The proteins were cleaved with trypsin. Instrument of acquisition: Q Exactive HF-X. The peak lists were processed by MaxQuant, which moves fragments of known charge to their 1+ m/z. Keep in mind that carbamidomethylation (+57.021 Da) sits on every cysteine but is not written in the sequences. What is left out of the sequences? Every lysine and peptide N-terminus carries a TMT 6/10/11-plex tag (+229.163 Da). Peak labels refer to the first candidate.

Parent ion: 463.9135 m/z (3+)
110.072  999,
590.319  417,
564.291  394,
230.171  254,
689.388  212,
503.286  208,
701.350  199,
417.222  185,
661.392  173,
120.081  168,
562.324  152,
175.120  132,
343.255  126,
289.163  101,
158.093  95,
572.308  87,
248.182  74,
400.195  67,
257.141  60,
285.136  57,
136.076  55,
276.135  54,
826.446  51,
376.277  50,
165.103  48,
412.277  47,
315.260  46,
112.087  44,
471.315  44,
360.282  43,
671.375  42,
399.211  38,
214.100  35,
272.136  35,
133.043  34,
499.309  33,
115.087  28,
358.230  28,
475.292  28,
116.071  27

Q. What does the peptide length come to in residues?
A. 10 residues long.

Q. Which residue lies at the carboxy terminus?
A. The residue is arginine (R).

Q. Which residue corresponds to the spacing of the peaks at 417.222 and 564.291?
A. gap=147.069; residue=phenylalanine (F); residue mass=147.068

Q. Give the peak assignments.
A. imm. H (110.07) | imm. R-NH3 (112.09) | imm. F (120.08) | imm. C(cam) (133.04) | y1-NH3+ (158.09) | y1+ (175.12) | cleaved tag (230.17) | int. HF-CO (257.14) | y3-NH3+ (272.14) | int. FQ (276.14) | int. HF (285.14) | y3+ (289.16) | a1+ (315.26) | b1+ (343.26) | y4-H2O+ (399.21) | y4-NH3+ (400.20) | y4+ (417.22) | a2+ (475.29) | b2+ (503.29) | a3+ (562.32) | y5+ (564.29) | b3-H2O+ (572.31) | b3+ (590.32) | a4+ (661.39) | b4-H2O+ (671.38) | b4+ (689.39) | y6+ (701.35) | b5+ (826.45)

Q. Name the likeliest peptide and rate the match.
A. LCSVHFQGGR
Confidence in the match: firm
Other candidates: nothing close

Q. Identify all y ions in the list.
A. y1, y3, y4, y5 and y6.

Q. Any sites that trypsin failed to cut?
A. None present.